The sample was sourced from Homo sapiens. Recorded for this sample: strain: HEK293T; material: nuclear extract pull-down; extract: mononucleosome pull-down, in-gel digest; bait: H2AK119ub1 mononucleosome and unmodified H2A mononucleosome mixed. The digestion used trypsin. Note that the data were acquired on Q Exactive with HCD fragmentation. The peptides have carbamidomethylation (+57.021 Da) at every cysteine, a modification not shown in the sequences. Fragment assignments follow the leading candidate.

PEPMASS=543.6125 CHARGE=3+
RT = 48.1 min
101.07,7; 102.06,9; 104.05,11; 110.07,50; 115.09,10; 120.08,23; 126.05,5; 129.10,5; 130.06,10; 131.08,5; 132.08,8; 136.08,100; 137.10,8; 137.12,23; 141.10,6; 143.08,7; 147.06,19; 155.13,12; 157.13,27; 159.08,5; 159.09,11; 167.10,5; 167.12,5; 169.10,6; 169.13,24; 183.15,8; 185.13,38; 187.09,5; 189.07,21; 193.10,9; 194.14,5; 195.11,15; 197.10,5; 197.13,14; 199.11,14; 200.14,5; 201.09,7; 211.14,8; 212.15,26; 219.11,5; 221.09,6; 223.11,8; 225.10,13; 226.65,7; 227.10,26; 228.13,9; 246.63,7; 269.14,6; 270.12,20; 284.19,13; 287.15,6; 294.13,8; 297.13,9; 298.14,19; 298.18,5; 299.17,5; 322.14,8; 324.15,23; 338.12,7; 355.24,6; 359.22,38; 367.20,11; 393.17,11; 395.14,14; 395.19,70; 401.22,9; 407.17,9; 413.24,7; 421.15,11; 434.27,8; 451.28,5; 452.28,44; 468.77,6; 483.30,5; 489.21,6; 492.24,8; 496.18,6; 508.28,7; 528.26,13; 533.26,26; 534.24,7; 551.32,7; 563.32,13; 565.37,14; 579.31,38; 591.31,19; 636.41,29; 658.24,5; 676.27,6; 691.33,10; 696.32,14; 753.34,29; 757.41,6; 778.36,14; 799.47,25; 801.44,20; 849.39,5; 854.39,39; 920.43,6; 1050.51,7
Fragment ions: 185.13 = y1 +R[Label:13C(6)15N(4)]; 284.19 = y2 +V; 413.24 = y3 +E; 528.26 = y4 +D; 691.33 = y5 +Y; 778.36 = y6 +S; 849.39 = y7 +A; 920.43 = y8 +A; 143.08 = b2 +AA; 483.30 = b5 +LNL; 167.12 = y1-18; 563.32 = b6-17; 115.09 = a2; 102.06 = E immonium; 136.08 = Y immonium
Assignment: AALNLPEAASYDEVR[Label:13C(6)15N(4)]
How sure: high
Modified residues: a heavy SILAC label on R15
Formula: C64[13C]6H111N15[15N]4O25
Calculated mass: 1627.8081 Da
Precursor error: +4.6 ppm
Bond coverage: 10 of 14
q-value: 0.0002
Protein: DNA-directed RNA polymerase I subunit RPA1 (POLR1A, O95602)
Position in protein: 829-843
Order taken from the database: L3-L5, P6-E7